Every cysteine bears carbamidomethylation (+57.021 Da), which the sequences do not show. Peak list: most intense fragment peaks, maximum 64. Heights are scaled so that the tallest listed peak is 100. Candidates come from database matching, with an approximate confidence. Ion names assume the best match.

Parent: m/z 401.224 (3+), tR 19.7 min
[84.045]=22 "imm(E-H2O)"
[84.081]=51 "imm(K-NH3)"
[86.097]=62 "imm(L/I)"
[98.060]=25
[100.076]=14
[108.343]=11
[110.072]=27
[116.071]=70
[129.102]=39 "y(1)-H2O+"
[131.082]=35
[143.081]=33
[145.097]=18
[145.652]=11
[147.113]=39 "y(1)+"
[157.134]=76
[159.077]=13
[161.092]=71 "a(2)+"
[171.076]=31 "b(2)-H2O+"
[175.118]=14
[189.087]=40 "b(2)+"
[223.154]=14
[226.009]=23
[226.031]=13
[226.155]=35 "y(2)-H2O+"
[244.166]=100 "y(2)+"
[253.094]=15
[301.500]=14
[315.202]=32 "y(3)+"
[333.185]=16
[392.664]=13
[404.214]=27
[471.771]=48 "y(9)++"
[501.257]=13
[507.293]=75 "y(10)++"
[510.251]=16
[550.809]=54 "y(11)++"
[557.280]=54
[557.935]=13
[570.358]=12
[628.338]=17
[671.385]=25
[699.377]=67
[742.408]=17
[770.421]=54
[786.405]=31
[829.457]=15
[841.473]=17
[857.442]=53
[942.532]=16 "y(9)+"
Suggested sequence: TSATAIRGEAPK, confident
Cleavages seen: 6 of 11; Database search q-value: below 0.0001; Observed mass: 1200.650 Da; Order not fixed by the main ion series: T4-E9

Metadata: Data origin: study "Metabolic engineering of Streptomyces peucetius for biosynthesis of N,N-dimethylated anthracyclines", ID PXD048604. Species: Streptomyces peucetius subsp. caesius. Proteins were digested with trypsin. Precursors were fragmented using HCD; instrument: Q Exactive HF.